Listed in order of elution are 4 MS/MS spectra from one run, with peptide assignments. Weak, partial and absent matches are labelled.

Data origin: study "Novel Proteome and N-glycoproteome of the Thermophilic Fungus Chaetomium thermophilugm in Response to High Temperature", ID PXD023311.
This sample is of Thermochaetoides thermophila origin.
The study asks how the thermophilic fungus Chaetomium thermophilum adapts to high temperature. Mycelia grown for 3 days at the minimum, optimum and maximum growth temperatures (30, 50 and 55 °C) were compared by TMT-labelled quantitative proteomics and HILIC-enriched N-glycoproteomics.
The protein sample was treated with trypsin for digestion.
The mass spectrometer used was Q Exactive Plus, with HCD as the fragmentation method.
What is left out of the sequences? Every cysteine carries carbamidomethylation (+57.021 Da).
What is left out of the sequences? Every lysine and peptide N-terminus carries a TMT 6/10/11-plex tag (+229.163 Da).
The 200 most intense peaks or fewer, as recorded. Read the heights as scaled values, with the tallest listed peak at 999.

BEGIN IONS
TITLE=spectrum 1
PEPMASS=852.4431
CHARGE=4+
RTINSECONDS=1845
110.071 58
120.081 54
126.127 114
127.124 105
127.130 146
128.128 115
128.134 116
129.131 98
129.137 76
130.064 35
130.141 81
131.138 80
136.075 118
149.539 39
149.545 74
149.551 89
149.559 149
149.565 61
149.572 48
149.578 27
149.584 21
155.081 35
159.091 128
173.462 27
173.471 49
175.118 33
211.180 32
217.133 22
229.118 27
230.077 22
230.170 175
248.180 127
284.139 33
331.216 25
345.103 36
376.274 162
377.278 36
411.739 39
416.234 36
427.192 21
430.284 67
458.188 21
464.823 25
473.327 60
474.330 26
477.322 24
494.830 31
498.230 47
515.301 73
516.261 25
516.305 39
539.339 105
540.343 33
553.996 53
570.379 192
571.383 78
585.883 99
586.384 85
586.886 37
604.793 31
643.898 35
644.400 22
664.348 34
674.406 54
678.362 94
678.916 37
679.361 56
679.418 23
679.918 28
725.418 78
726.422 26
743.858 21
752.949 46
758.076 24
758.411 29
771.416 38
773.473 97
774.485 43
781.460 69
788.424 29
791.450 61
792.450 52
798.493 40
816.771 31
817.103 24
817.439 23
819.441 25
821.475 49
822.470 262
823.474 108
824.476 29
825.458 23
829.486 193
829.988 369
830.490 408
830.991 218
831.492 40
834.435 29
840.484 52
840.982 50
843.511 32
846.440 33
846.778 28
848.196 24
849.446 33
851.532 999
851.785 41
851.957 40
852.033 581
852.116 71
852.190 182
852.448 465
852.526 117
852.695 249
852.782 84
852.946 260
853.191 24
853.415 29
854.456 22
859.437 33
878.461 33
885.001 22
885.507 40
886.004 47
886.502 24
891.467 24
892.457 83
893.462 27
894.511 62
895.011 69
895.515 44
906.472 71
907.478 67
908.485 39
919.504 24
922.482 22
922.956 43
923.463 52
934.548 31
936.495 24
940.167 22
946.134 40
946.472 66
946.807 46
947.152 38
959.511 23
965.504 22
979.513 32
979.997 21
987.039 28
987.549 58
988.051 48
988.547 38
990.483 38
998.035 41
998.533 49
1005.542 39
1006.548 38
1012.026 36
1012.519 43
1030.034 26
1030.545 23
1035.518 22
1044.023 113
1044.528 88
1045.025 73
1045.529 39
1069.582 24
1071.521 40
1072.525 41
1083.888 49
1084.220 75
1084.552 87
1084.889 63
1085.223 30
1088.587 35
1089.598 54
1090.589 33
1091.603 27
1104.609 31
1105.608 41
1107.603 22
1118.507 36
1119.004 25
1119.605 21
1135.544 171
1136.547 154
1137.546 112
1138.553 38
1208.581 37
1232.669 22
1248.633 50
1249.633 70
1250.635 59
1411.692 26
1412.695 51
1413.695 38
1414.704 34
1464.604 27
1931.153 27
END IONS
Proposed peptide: TVPFVPISGFHGDNM[+15.9949]LEPTNNAPWYK with an M+1 precursor
Assignment confidence: 0.80
Fragment annotation: imm(H) (110.071), imm(F) (120.081), reporter (126.127), reporter (127.124), reporter (127.130), reporter (128.128), reporter (128.134), reporter (129.131), reporter (129.137), reporter (130.141), reporter (131.138), imm(Y) (136.075), imm(W) (159.091), intact tag (230.170), b1 (331.216), y1 (376.274), y1 isotope (377.278), y4^2 (411.739), int PTNN (427.192), b2 (430.284), int PTNNA (498.230), y2 (539.339), y2 isotope (540.343), b4 (674.406), y3 (725.418), y3 isotope (726.422), b5 (773.473), y4 (822.470), y4 isotope (823.474), y4 2nd isotope (824.476), b14^2 (849.446), parent^4 (852.190), parent^4 isotope (852.448), parent^4 2nd isotope (852.695), parent^4 3rd isotope (852.946), b15^2 (922.956), b15^2 isotope (923.463), b16^2 (979.513), b17-17^2 (1035.518), b17^2 (1044.023), b17^2 isotope (1044.528), b17^2 2nd isotope (1045.025), b17^2 3rd isotope (1045.529)

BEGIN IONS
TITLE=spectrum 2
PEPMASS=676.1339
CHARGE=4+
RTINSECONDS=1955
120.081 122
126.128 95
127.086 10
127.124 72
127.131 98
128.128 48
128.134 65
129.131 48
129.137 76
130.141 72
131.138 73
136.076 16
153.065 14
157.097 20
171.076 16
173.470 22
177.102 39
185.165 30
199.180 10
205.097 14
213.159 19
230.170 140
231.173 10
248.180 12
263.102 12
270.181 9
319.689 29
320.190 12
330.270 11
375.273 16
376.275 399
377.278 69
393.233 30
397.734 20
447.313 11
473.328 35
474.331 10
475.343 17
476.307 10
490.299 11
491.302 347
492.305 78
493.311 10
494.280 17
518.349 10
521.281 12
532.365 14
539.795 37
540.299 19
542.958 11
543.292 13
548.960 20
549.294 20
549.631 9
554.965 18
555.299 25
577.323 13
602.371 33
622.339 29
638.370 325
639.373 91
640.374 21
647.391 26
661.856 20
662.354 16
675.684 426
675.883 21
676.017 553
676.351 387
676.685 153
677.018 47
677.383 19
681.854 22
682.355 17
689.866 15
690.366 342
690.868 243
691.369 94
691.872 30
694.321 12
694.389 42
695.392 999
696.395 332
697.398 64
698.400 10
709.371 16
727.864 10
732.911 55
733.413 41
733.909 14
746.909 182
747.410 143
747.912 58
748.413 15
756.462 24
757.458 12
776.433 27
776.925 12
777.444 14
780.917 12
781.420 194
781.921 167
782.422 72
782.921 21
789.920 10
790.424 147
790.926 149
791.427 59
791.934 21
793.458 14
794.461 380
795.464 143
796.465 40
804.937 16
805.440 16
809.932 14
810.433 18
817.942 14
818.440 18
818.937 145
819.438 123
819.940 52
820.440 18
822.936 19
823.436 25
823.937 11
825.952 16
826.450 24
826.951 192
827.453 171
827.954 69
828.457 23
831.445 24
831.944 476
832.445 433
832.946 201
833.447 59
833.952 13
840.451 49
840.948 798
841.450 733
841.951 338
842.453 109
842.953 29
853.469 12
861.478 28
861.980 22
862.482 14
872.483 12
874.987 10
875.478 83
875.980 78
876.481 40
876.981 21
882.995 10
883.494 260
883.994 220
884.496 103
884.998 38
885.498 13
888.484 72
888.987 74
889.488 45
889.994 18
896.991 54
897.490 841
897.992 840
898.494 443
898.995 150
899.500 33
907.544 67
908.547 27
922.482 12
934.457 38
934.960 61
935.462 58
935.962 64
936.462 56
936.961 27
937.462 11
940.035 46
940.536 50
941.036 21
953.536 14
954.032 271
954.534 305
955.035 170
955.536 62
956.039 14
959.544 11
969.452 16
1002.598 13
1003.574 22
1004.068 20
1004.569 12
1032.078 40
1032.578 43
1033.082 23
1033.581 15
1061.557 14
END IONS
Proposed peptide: YTQSGGVRPFGISTLIVGFDK with an M+1 precursor
Assignment confidence: 0.99
Bonds covered: 17 of 20; Taxon: Chaetomium thermophilum
Fragment annotation: imm(F) (120.081), reporter (126.128), reporter (127.124), reporter (127.131), reporter (128.128), reporter (128.134), reporter (129.131), reporter (129.137), reporter (130.141), reporter (131.138), imm(Y) (136.076), int GV (157.097), int FG-28 (177.102), int IV-28 (185.165), int FG (205.097), int IV (213.159), intact tag (230.170), intact tag isotope (231.173), int FD (263.102), int IVG (270.181), y3^2 (319.689), y3^2 isotope (320.190), y1 (376.275), y1 isotope (377.278), b1 (393.233), y5^2 (397.734), y2 (491.302), y2 isotope (492.305), y2 2nd isotope (493.311), b2 (494.280), b8^2 (539.795), b8^2 isotope (540.299), b3 (622.339), y3 (638.370), y3 isotope (639.373), y3 2nd isotope (640.374), b10^2 (661.856), b10^2 isotope (662.354), parent^4 (675.883), y4-18 (677.383), b11-17^2 (681.854), b11-17^2 isotope (682.355), b11^2 (690.366), b11^2 isotope (690.868), b11^2 2nd isotope (691.369), b11^2 3rd isotope (691.872), y4 (695.392), y4 isotope (696.395), y4 2nd isotope (697.398), y4 3rd isotope (698.400), b4 (709.371), b12^2 (746.909), b12^2 isotope (747.410), b12^2 2nd isotope (747.912), b12^2 3rd isotope (748.413), b13-18^2 (781.420), b13-18^2 isotope (781.921), b13-18^2 2nd isotope (782.422), b13-18^2 3rd isotope (782.921), b13^2 (790.424), b13^2 isotope (790.926), b13^2 2nd isotope (791.427), b13^2 3rd isotope (791.934), y5 (794.461), y5 isotope (795.464), y5 2nd isotope (796.465), b14-18^2 (831.944), b14-18^2 isotope (832.445), b14-18^2 2nd isotope (832.946), b14-18^2 3rd isotope (833.447), b14^2 (840.948), b14^2 isotope (841.450), b14^2 2nd isotope (841.951), b14^2 3rd isotope (842.453), b15-18^2 (888.484), b15-18^2 isotope (888.987), b15-18^2 2nd isotope (889.488), b15-18^2 3rd isotope (889.994), b15^2 (897.490), b15^2 isotope (897.992), b15^2 2nd isotope (898.494), b15^2 3rd isotope (898.995), y6 (907.544), y6 isotope (908.547), b7 (922.482), b16^2 (954.032), b16^2 isotope (954.534), b16^2 2nd isotope (955.035), b16^2 3rd isotope (955.536), y16-17^2 (959.544), b17^2 (1003.574), b17^2 isotope (1004.068), b17^2 2nd isotope (1004.569), b18^2 (1032.078), b18^2 isotope (1032.578), b18^2 2nd isotope (1033.082), b18^2 3rd isotope (1033.581), b8-17 (1061.557)

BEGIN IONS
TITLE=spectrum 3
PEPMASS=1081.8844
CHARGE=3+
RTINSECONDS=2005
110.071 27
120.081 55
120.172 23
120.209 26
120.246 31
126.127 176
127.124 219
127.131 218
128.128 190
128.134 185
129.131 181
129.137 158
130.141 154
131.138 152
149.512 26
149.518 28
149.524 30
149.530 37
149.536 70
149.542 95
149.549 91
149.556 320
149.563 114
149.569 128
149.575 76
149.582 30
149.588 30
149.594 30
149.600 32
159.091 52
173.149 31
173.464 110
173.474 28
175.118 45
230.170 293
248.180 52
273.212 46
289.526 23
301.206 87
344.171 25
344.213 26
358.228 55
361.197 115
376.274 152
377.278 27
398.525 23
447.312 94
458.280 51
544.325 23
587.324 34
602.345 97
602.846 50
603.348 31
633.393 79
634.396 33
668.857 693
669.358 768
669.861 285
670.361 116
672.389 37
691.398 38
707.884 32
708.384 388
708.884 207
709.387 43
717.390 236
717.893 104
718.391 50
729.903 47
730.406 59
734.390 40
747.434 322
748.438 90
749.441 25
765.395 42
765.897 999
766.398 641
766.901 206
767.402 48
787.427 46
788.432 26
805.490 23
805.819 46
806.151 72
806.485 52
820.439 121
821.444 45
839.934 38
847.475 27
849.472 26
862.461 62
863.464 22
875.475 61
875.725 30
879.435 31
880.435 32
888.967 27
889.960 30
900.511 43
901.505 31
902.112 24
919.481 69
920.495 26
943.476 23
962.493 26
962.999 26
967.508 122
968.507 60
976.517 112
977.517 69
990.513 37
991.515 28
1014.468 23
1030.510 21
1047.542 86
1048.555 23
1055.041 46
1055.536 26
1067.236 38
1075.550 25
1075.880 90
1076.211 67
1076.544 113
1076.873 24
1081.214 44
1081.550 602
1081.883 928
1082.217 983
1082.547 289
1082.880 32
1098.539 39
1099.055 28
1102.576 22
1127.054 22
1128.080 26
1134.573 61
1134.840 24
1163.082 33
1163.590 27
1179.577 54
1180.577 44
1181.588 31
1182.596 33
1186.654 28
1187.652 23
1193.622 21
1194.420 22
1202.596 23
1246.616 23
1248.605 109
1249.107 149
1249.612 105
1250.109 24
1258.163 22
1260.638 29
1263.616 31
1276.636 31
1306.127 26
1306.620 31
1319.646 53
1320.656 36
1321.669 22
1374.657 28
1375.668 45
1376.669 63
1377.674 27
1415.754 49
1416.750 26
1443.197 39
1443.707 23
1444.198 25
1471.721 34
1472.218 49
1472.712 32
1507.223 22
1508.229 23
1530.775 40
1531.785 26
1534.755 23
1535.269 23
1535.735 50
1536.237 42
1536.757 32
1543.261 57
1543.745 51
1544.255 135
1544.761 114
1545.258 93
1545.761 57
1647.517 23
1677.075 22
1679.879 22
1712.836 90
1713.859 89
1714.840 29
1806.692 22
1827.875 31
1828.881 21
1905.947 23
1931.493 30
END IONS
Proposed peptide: AGPFGQLFRPDNFVFGQSGAGN[+0.9840]NWAK with an M+2 precursor
Assignment confidence: 0.90
Bonds covered: 17 of 25; Taxon: Chaetomium thermophilum
Fragment annotation: imm(F) (120.081), reporter (126.127), reporter (127.124), reporter (127.131), reporter (128.128), reporter (128.134), reporter (129.131), reporter (129.137), reporter (130.141), reporter (131.138), imm(W) (159.091), intact tag (230.170), a1 (273.212), b1 (301.206), b2 (358.228), y1 (376.274), y1 isotope (377.278), y2 (447.312), b4 (602.345), b4 isotope (603.348), y3 (633.393), y3 isotope (634.396), b11^2 (708.384), b11^2 isotope (708.884), b11^2 2nd isotope (709.387), y4-17 (730.406), y4 (747.434), y4 isotope (748.438), y4 2nd isotope (749.441), b12^2 (765.395), b12^2 isotope (765.897), b12^2 2nd isotope (766.398), b12^2 3rd isotope (766.901), b6 (787.427), b6 isotope (788.432), y5 (862.461), y5 isotope (863.464), b7 (900.511), y6 (919.481), y7 (990.513), y7 isotope (991.515), y8-17 (1030.510), y8 (1047.542), y8 isotope (1048.555), parent-17^3 (1075.550), parent-17^3 isotope (1075.880), parent-17^3 2nd isotope (1076.211), parent-17^3 3rd isotope (1076.544), parent^3 (1081.214), parent^3 isotope (1081.550), parent^3 2nd isotope (1081.883), parent^3 3rd isotope (1082.217), y9 (1134.573), b9-17 (1186.654), b9-17 isotope (1187.652), y11 (1319.646), y11 isotope (1320.656), y11 2nd isotope (1321.669), b11 (1415.754), b11 isotope (1416.750), y14 (1712.836)

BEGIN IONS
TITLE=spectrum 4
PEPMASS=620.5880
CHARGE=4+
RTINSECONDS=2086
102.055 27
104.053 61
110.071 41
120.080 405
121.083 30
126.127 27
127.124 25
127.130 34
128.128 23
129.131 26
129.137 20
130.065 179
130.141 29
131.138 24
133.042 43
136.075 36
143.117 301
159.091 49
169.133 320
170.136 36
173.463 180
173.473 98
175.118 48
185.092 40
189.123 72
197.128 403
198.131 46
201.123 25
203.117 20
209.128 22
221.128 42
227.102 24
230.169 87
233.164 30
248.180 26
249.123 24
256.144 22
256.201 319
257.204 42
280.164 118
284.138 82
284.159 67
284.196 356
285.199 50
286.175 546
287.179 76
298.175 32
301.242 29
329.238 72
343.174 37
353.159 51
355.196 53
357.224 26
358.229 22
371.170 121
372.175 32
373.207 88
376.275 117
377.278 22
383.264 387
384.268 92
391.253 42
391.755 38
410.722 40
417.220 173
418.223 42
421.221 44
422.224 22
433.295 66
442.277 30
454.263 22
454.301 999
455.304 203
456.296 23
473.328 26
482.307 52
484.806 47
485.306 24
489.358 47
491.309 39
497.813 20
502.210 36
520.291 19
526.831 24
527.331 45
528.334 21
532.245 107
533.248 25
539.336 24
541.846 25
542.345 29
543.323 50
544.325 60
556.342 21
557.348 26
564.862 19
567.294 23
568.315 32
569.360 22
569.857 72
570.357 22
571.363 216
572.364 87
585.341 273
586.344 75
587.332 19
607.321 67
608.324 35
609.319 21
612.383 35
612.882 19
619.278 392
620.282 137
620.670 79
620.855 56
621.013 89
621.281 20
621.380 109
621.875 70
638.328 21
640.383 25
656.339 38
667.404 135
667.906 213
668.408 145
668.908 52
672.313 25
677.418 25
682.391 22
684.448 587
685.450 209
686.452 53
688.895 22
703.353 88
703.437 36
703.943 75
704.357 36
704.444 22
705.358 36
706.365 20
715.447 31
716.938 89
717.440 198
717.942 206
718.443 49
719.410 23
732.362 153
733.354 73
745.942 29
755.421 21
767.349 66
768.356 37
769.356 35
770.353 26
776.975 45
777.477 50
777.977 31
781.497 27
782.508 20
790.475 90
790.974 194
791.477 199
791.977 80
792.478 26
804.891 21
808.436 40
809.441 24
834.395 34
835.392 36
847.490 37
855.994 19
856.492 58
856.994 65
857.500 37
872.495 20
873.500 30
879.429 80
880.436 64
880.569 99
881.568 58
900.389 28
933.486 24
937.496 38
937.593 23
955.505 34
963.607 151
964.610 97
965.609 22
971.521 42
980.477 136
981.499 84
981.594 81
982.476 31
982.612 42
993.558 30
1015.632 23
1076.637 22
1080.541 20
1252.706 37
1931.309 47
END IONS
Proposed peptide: VPLEGIRPIEVFMCSVVM[+15.9949]R with an M+2 precursor
Assignment confidence: 0.60
Fragment annotation: imm(E) (102.055), imm(M) (104.053), imm(F) (120.080), imm(F) isotope (121.083), reporter (126.127), reporter (127.124), reporter (127.130), reporter (128.128), reporter (129.131), reporter (129.137), reporter (130.141), reporter (131.138), imm(C(cam)) (133.042), y1 (175.118), intact tag (230.169), a1 (301.242), b1 (329.238), y3-64 (357.224), y3 (421.221), y3 isotope (422.224), b7^2 (497.813), y4 (520.291), y5-64 (543.323), y5-64 isotope (544.325), y5 (607.321), y5 isotope (608.324), b10^2 (667.404), b10^2 isotope (667.906), b10^2 2nd isotope (668.408), b10^2 3rd isotope (668.908), y6-64 (703.353), y6-64 isotope (704.357), y6-64 2nd isotope (705.358), y6-64 3rd isotope (706.365), b11^2 (716.938), b11^2 isotope (717.440), b11^2 2nd isotope (717.942), b11^2 3rd isotope (718.443), y12-18^2 (733.354), y6 (767.349), y6 isotope (768.356), y6 2nd isotope (769.356), y6 3rd isotope (770.353), b12^2 (790.475), b12^2 isotope (790.974), b12^2 2nd isotope (791.477), b12^2 3rd isotope (791.977), y7-64 (834.395), y7-64 isotope (835.392), b13^2 (855.994), b13^2 isotope (856.492), b13^2 2nd isotope (856.994), b13^2 3rd isotope (857.500)